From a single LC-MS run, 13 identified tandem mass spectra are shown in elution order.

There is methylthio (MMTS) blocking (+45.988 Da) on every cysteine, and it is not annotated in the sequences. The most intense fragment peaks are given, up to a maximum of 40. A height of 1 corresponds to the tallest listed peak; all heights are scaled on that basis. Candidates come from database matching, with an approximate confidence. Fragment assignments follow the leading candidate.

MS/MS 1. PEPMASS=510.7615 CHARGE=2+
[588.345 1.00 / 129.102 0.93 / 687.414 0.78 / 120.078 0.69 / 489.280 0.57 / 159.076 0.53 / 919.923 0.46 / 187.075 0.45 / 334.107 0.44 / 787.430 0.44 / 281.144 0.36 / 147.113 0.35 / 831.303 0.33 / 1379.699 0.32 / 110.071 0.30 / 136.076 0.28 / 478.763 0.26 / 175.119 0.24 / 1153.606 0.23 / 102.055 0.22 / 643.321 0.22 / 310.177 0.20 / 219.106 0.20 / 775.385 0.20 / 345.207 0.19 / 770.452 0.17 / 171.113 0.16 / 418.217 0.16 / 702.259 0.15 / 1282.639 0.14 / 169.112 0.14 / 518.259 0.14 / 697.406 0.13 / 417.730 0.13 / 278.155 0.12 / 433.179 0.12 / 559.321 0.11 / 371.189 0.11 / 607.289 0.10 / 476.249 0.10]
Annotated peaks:
159.076	a2
175.119	y1
334.107	b3
417.730	y7++
433.179	b4
478.763	parent-CH4SO++
489.280	y4
588.345	y5
687.414	y6
770.452	y7-CH4SO
Assignment: DAM(ox)VVTVNR - high
Modifications: oxidation on M3
Precursor error: +1.4 ppm
Backbone bonds with an ion: 5 of 8
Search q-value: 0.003

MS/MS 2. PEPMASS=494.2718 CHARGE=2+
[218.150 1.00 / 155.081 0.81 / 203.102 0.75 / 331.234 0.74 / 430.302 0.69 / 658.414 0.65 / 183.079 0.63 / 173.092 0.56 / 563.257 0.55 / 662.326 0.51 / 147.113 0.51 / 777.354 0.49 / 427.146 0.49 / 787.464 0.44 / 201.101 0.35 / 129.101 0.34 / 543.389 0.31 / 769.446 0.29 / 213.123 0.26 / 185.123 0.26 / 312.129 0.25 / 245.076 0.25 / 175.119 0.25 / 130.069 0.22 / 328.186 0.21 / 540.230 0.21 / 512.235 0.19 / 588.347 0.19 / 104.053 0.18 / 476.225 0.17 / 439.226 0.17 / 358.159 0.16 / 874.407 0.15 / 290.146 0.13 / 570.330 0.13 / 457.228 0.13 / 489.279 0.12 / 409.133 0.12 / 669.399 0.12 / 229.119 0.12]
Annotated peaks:
129.101	y1-H2O
147.113	y1
173.092	a2
183.079	b2-H2O
218.150	y2
229.119	internal DI
245.076	internal ED
328.186	internal DIV
331.234	y3
358.159	internal EDI
427.146	b4-H2O
430.302	y4
457.228	internal EDIV
540.230	b5-H2O
543.389	y5
658.414	y6
769.446	y7-H2O
Assignment: EAEDIVIAK - high
Modifications: none
Precursor error: +0.6 ppm
Backbone bonds with an ion: 6 of 8
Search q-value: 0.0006

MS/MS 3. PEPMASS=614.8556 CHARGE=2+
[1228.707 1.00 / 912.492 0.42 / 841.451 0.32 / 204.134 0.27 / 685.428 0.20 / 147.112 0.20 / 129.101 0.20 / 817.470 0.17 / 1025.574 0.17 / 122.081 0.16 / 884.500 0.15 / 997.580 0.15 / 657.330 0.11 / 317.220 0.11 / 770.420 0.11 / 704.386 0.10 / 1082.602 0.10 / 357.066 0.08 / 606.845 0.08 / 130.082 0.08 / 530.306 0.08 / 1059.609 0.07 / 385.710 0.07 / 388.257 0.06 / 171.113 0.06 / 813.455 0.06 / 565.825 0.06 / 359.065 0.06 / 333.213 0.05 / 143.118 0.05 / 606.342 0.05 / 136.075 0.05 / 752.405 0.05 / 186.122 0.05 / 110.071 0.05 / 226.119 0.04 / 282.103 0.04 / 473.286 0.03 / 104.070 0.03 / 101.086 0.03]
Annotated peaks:
129.101	y1-H2O
147.112	y1
204.134	y2
317.220	y3
385.710	b7++
388.257	y4
606.342	parent-NH3++
606.845	parent-NH3++ 13C
657.330	b6
752.405	b7-H2O
770.420	b7
813.455	a8
841.451	b8
884.500	a9
912.492	b9
997.580	a10
1025.574	b10
1082.602	b11
1228.707	parent
Assignment: RAEVNSLAALGK - high
Modifications: none
Precursor error: +2.5 ppm
Backbone bonds with an ion: 6 of 11
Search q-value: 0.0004

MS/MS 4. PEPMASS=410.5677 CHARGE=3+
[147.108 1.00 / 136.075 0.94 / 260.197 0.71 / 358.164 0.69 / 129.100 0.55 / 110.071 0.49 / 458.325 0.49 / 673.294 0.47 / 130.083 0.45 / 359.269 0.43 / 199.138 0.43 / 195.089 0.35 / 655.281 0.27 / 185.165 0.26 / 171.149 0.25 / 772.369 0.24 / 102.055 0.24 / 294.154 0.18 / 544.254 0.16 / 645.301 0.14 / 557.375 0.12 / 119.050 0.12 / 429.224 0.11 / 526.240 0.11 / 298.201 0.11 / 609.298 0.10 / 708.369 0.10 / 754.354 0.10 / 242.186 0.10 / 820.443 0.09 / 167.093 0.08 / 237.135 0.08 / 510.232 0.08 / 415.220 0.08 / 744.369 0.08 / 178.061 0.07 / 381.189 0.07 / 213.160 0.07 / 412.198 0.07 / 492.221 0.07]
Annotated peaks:
102.055	E immonium
110.071	H immonium
136.075	Y immonium
242.186	y2-H2O
260.197	y2
294.154	internal GHV
359.269	y3
381.189	internal GHVS
415.220	internal VSEV
526.240	b5-H2O
544.254	b5
645.301	a6
655.281	b6-H2O
673.294	b6
744.369	a7
754.354	b7-H2O
772.369	b7
Assignment: YGHVSEVVVIK - high
Modifications: none
Precursor error: -0.2 ppm
Backbone bonds with an ion: 5 of 10
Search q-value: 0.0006

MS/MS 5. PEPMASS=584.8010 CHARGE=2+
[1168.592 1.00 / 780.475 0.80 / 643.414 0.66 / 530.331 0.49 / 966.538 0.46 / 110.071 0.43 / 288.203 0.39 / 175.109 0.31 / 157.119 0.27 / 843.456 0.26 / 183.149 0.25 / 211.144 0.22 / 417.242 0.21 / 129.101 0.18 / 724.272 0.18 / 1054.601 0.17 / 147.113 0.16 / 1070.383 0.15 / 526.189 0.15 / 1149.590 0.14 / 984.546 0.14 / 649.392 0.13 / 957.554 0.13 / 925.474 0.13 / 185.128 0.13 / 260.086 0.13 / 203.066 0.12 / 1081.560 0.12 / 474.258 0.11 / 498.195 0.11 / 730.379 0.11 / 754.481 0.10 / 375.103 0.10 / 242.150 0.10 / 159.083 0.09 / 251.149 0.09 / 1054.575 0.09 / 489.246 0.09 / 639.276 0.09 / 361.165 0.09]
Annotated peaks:
110.071	H immonium
203.066	b2
251.149	internal HL
260.086	b3
288.203	y2
417.242	y3
498.195	a5
526.189	b5
530.331	y4
639.276	b6
643.414	y5
780.475	y6
966.538	y8
1081.560	y9
1168.592	parent
Assignment: SDGEHLLELR - high
Modifications: none
Precursor error: -0.8 ppm
Backbone bonds with an ion: 8 of 9
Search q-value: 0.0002

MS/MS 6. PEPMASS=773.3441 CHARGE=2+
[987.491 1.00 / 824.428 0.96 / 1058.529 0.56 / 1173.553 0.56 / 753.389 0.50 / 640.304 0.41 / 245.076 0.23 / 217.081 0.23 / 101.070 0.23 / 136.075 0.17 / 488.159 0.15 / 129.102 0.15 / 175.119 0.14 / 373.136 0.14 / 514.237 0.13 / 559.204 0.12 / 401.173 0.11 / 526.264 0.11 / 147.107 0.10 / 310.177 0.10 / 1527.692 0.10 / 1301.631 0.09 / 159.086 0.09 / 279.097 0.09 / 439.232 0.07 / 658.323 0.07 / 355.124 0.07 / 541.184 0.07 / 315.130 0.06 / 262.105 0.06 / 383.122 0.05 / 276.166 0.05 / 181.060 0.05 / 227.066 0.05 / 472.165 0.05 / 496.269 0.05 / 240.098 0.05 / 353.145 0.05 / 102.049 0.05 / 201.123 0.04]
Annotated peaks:
101.070	Q immonium
136.075	Y immonium
175.119	y1
217.081	a2
227.066	b2-H2O
245.076	b2
276.166	y2
315.130	internal QDA
355.124	b3-H2O
373.136	b3
439.232	y3
488.159	b4
526.264	y4
541.184	b5-H2O
559.204	b5
640.304	y5
753.389	y6
824.428	y7
987.491	y8
1058.529	y9
1173.553	y10
1301.631	y11
Assignment: DEQDAYAINSYTR - high
Modifications: none
Precursor error: -0.4 ppm
Backbone bonds with an ion: 11 of 12
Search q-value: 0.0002

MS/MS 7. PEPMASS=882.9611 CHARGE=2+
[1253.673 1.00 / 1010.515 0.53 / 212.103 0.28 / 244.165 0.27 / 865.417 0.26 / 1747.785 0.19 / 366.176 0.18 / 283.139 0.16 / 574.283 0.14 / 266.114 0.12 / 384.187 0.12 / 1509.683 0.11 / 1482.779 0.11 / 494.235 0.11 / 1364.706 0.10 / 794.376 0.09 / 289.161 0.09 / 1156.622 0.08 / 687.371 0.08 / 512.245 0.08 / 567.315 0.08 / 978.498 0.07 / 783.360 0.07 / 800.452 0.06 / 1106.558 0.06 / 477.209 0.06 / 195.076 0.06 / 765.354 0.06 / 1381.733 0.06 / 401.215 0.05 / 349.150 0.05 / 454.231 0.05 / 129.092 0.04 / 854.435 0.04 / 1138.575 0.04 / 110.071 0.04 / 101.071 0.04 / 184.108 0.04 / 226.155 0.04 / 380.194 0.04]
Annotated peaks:
101.071	Q immonium
184.108	a2
195.076	b2-NH3
212.103	b2
226.155	y2-H2O
244.165	y2
266.114	b3-NH3
283.139	b3
366.176	b4-H2O
384.187	b4
454.231	internal PGGEL
494.235	b5-H2O
512.245	b5
567.315	internal PGGELL
574.283	y6
687.371	y7
800.452	y8
1156.622	y12
1253.673	y13
1364.706	y14-NH3
1381.733	y14
1482.779	y15
Assignment: NPATQPGGELLLGGTDPK - high
Modifications: none
Precursor error: +1.3 ppm
Backbone bonds with an ion: 9 of 17
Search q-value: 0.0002

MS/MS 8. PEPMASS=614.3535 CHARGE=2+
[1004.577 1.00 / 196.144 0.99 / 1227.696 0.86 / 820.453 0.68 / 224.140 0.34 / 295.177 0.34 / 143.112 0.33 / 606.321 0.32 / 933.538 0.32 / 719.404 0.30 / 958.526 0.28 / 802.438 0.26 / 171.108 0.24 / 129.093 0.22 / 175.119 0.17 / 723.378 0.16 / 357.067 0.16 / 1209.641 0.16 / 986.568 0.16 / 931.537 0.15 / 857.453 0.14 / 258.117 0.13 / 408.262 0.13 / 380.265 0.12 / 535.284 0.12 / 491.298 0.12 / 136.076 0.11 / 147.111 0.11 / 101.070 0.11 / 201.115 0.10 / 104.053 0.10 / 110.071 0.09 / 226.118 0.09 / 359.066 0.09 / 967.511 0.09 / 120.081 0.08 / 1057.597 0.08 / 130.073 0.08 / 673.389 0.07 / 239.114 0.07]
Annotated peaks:
147.111	y1
408.262	b5-H2O
673.389	y6
802.438	y7
958.526	y9
1057.597	y10
1227.696	parent
Assignment: GIVGVENVAEIK - fairly high
Modifications: none
Precursor error: +4.4 ppm
Backbone bonds with an ion: 5 of 11
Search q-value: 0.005

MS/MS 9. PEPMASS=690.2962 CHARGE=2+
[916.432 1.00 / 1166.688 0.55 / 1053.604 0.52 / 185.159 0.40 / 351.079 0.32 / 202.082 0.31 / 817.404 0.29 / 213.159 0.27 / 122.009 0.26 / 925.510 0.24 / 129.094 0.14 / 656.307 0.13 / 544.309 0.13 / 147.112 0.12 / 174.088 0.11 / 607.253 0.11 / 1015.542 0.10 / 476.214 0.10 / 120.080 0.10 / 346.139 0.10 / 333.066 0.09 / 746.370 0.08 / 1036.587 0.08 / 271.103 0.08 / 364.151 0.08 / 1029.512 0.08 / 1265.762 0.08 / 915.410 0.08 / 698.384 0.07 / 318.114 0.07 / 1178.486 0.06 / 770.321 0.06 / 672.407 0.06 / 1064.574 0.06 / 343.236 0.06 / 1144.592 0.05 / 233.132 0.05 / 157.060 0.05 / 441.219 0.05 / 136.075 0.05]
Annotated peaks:
136.075	Y immonium
147.112	y1
174.088	a2
202.082	b2
333.066	b3-H2O
351.079	b3
441.219	y3
476.214	internal PYSQ
607.253	internal PYSQM
656.307	y5
770.321	internal PYSQMY
916.432	y7
1029.512	y8
1178.486	y9
Assignment: NSCIPYSQMYK - high
Modifications: only the fixed ones
Precursor error: +4.3 ppm
Backbone bonds with an ion: 6 of 10
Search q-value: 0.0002
Likely interfering peptide: FSEVVAEEALER, charge 2, m/z 689.85; its peaks: b3 364.151, y6 746.370, y7 817.404, y9 1015.542

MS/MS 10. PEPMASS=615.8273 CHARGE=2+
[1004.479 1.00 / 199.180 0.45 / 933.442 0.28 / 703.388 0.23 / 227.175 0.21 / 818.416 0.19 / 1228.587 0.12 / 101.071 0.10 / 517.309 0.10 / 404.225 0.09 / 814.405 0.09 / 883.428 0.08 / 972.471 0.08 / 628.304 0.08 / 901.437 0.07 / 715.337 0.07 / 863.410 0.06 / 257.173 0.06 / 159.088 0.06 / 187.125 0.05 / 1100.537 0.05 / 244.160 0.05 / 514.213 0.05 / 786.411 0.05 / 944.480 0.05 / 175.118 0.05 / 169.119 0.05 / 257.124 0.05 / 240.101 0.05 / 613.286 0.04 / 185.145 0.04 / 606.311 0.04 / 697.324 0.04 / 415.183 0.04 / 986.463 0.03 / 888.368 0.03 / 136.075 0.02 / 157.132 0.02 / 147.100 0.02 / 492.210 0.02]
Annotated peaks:
101.071	Q immonium
175.118	y1
199.180	a2
227.175	b2
404.225	y3
415.183	internal LADD
517.309	y4
703.388	y5
818.416	y6
933.442	y7
986.463	y8-H2O
1004.479	y8
1100.537	y9-NH3
Assignment: LLADDWLTQR - high
Modifications: none
Precursor error: -0.3 ppm
Backbone bonds with an ion: 7 of 9
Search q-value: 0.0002

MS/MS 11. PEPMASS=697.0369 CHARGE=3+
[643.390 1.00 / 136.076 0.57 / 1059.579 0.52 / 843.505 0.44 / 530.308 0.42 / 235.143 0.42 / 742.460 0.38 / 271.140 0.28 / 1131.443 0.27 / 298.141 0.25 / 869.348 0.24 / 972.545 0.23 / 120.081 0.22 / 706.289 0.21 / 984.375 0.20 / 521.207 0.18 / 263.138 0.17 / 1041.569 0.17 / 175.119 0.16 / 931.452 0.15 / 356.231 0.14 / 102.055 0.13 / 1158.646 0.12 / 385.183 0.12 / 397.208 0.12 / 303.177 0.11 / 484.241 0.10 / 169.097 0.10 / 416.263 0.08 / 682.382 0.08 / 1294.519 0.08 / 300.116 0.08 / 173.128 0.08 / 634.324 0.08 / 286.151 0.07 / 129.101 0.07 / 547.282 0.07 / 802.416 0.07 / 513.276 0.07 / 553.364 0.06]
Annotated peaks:
102.055	E immonium
129.101	a2
136.076	Y immonium
169.097	internal PA
175.119	y1
271.140	b3
286.151	y2-NH3
298.141	internal PAE
303.177	y2
397.208	internal PAEV
416.263	y3
484.241	internal PAEVS
513.276	y4-NH3
530.308	y4
547.282	b5
634.324	b6
643.390	y5
742.460	y6
802.416	b8
843.505	y7
931.452	b9
972.545	y8
1041.569	y9-H2O
1059.579	y9
1158.646	y10
Assignment: VGNIYSPAEVSETVINIQR - high
Modifications: none
Precursor error: +1.8 ppm
Backbone bonds with an ion: 14 of 18
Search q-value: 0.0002

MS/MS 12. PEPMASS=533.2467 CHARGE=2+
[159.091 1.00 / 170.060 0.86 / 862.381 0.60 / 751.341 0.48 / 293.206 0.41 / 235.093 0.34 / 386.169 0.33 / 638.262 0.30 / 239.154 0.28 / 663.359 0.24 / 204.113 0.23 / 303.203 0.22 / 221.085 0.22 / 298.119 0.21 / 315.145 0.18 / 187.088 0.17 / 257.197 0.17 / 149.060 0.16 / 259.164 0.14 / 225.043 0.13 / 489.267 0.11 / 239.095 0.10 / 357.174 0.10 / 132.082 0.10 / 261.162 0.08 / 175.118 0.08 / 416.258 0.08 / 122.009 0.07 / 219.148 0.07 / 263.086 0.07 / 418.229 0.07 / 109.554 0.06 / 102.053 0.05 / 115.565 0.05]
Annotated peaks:
159.091	W immonium
235.093	internal IC-CO
263.086	internal IC
298.119	b2-NH3
303.203	y3
315.145	b2
418.229	y4
489.267	y5
638.262	y6
751.341	y7
862.381	y8-NH3
Assignment: WQICADGVK - high
Modifications: only the fixed ones
Precursor error: +0.5 ppm
Backbone bonds with an ion: 5 of 8
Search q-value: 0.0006

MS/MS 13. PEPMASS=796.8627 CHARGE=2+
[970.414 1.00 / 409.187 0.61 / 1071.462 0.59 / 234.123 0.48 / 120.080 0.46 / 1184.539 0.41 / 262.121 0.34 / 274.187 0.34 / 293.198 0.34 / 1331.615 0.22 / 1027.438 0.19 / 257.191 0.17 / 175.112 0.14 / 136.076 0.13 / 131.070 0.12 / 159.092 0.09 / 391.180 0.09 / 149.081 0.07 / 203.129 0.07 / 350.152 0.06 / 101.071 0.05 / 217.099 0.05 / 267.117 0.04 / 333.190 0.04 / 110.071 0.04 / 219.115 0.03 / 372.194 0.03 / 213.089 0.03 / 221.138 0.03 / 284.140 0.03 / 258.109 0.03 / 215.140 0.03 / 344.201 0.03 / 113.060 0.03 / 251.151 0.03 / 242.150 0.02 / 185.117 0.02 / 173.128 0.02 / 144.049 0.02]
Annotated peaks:
120.080	F immonium
136.076	Y immonium
215.140	internal IT
234.123	a2
262.121	b2
274.187	y2
391.180	b3-H2O
409.187	b3
970.414	y8
1071.462	y9
1184.539	y10
1331.615	y11
Assignment: NFFITPYTACDVR - fairly high
Modifications: only the fixed ones
Precursor error: -3.4 ppm
Backbone bonds with an ion: 5 of 12
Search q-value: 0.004

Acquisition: Species: Acipenser baerii. Comparative proteomic study of eggs and ovarian fluid collected from the same five hormonally stimulated Siberian sturgeon females in the spawning season. The aim was to characterise the protein composition of both materials and identify differentially abundant proteins and their functions. Peptides were produced with trypsin as the protease. MS used: Orbitrap Exploris 480.